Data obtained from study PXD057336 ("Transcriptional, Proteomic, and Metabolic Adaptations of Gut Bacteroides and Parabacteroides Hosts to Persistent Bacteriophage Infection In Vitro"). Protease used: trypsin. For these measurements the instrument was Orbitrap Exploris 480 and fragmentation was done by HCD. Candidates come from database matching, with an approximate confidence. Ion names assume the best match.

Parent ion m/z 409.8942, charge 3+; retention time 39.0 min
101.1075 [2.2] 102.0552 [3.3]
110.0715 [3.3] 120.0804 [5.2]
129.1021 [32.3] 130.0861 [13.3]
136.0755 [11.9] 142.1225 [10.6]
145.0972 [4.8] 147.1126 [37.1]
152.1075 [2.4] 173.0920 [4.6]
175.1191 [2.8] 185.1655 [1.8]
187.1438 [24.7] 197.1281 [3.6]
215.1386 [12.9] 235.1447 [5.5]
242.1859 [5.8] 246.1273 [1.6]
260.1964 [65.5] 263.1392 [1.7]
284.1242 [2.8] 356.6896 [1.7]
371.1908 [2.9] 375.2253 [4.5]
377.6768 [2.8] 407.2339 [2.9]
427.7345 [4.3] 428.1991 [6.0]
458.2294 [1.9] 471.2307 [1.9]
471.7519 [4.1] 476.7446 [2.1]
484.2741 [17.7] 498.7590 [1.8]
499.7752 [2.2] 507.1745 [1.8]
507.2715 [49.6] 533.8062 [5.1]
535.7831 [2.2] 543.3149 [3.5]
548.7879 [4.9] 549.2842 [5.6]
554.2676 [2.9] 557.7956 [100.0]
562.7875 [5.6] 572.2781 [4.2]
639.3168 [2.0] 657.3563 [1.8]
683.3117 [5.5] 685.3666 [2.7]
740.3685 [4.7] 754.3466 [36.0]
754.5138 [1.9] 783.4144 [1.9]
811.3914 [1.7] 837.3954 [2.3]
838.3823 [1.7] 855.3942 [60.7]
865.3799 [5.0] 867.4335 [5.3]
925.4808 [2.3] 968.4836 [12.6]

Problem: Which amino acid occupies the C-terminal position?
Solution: Lysine, i.e. K.

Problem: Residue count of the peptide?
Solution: Number of residues: 11.

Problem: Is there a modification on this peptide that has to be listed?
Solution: Modifications to report: none.

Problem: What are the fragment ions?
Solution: 147.1126: y1, 260.1964: y2, 375.2253: y3, 543.3149: y5, 657.3563: y6, 407.2339: y7++, 471.7519: y8++, 507.2715: y9++, 557.7956: y10++, 215.1386: b2, 685.3666: b6, 968.4836: b9, 129.1021: y1-H2O, 130.0861: y1-NH3, 242.1859: y2-H2O, 925.4808: y8-NH3, 498.7590: y9-NH3++, 548.7879: y10-H2O++, 549.2842: y10-NH3++, 197.1281: b2-H2O, 187.1438: a2, 145.0972: internal TA-CO, 173.0920: internal TA, 284.1242: internal PAD, 471.2307: internal AERN, 101.1075: Imm-K, 102.0552: Imm-E

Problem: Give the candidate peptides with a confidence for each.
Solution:
1) ITAERNPADLK - 99%

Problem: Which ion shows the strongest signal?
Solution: m/z 557.7956 is assigned as y10++, that is, the last 10 residues (TAERNPADLK), charge 2+.

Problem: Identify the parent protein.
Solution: Glyceraldehyde-3-phosphate dehydrogenase (BT_4263, Q89ZV8, Bacteroides thetaiotaomicron), residues 75 to 85 (shared; other genes: 2).

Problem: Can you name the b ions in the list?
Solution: b2, b6 and b9.

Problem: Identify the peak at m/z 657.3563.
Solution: The signal at m/z 657.3563 corresponds to y6, namely the last 6 residues (NPADLK), charge 1+.